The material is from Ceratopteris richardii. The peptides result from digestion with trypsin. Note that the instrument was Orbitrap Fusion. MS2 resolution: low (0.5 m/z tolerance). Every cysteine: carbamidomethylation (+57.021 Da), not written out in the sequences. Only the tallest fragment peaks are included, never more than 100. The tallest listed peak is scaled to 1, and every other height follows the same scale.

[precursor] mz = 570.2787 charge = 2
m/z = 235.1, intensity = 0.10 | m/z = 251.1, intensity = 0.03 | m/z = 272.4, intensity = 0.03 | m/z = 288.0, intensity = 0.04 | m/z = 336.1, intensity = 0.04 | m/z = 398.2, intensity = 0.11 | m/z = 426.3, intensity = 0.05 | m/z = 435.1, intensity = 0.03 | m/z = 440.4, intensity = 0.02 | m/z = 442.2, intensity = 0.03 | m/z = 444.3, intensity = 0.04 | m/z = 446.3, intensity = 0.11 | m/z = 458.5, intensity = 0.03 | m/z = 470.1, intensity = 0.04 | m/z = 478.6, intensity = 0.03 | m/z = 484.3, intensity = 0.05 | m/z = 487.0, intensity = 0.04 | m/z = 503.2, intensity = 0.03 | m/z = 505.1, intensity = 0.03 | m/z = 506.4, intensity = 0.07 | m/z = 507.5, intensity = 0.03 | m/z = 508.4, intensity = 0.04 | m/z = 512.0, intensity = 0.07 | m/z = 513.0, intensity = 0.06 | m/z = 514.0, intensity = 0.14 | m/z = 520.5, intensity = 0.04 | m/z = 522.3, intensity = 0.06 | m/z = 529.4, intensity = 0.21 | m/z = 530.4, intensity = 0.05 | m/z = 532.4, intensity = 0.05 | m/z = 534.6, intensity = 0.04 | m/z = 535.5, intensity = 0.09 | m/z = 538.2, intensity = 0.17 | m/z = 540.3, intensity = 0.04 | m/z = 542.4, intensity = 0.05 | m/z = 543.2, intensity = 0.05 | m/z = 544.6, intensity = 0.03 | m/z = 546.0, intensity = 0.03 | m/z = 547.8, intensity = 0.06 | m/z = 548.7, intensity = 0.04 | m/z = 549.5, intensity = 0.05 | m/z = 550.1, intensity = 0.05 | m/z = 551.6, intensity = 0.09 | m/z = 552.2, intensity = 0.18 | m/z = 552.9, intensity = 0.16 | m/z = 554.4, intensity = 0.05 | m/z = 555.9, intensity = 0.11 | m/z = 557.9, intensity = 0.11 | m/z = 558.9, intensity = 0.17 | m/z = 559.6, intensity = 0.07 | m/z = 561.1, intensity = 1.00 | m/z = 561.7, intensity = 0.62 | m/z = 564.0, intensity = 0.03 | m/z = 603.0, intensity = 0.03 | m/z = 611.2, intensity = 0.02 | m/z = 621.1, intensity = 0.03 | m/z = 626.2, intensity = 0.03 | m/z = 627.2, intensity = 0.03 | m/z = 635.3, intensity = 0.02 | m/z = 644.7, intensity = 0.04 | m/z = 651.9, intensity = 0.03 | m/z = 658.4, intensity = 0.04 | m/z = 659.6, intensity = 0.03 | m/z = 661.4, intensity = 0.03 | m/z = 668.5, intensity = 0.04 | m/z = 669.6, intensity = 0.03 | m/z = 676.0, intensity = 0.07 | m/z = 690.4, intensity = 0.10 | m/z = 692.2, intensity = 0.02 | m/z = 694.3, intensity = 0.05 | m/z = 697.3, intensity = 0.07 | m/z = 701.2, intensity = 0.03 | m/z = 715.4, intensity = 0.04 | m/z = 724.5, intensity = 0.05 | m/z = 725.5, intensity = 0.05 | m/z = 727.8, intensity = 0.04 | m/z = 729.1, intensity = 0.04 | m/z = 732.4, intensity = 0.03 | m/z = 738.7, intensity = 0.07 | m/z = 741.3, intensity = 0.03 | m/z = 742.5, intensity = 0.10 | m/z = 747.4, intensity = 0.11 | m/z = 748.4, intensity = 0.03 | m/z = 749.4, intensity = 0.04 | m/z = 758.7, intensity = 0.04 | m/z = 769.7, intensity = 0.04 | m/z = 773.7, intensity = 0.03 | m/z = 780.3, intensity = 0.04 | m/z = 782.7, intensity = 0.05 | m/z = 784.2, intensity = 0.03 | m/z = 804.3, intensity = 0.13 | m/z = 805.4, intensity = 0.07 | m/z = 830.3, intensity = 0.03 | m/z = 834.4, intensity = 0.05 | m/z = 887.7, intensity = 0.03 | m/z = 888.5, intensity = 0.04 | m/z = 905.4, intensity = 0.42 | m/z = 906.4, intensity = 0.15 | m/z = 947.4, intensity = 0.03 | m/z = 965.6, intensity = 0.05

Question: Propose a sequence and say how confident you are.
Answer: SM(+15.99)TGGPFGTIR
Estimated confidence: 99%
Next best: none

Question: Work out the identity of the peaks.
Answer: 446.3 = y4, 690.4 = y6, 747.4 = y7, 804.3 = y8, 905.4 = y9, 235.1 = b2, 336.1 = b3, 694.3 = b7, 834.4 = b9-H2O, 947.4 = b10-H2O, 561.1 = precursor-H2O(2+), 748.4 = y7 iso1, 805.4 = y8 iso1, 906.4 = y9 iso1

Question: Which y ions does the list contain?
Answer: y4, y6, y7, y8 and y9.

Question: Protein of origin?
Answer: L-ascorbate peroxidase (KP509_32G016300, A0A8T2QRY4), residues 51 to 61.